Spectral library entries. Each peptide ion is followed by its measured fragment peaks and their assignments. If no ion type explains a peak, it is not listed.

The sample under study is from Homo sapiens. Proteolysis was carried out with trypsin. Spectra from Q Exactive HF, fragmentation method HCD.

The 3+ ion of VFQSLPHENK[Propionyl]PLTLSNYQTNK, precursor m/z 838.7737
219.150 <81%> a2
247.146 <33%> b2
261.157 <16%> y2
294.183 <18%> internal PLT-18
312.193 <12%> internal PLT
362.205 <23%> y3
364.164 <12%> internal PHE
375.204 <14%> b3
396.214 <100%> b7-18(2+)
462.237 <11%> b4
473.239 <10%> y4-17
490.265 <14%> y4
557.314 <7%> b5-18
639.841 <13%> y11(2+)
653.331 <15%> y5
662.328 <52%> internal PHENK[Propionyl]
767.379 <22%> y6
791.416 <8%> b7-18
854.402 <72%> y7
921.989 <9%> y15(2+)
961.500 <9%> y16-18(2+)
961.988 <12%> y16-17(2+)
967.485 <49%> y8
970.492 <45%> y16(2+)
1027.033 <7%> y17(2+)
1050.518 <9%> y9-18
1051.520 <9%> y9-17
1052.514 <16%> b9
1068.538 <72%> y9
1126.082 <19%> y19-17(2+)
1181.626 <14%> y10
1236.642 <43%> b10
1260.659 <16%> y11-18
1261.642 <12%> y11-17
1278.670 <67%> y11
Probability: 90%

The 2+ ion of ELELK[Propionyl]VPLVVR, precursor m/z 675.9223
102.056 <10%> a1
175.120 <14%> y1
197.129 <14%> internal VP
211.145 <2%> internal PL
215.140 <29%> a2
225.124 <14%> b2-18
243.135 <17%> b2
256.202 <8%> internal K[Propionyl]V-28
274.188 <5%> y2
284.197 <5%> internal K[Propionyl]V
292.200 <1%> y5(2+)
298.214 <10%> internal LK[Propionyl]
310.213 <4%> internal VPL
354.167 <10%> b3-18
372.178 <13%> b3
373.257 <3%> y3
397.282 <3%> internal LK[Propionyl]V
409.243 <15%> internal ELK[Propionyl]-18
427.256 <10%> internal ELK[Propionyl]
433.796 <1%> y7(2+)
467.252 <7%> b4-18
485.263 <2%> b4
490.335 <1%> y8(2+)
540.340 <1%> internal LELK[Propionyl]
566.369 <4%> y5-17
583.394 <100%> y5
651.371 <3%> b5-18
665.441 <2%> y6-17
669.384 <3%> b5
682.463 <61%> y6
866.585 <41%> y7
979.671 <24%> y8
1108.716 <18%> y9
Probability: 90%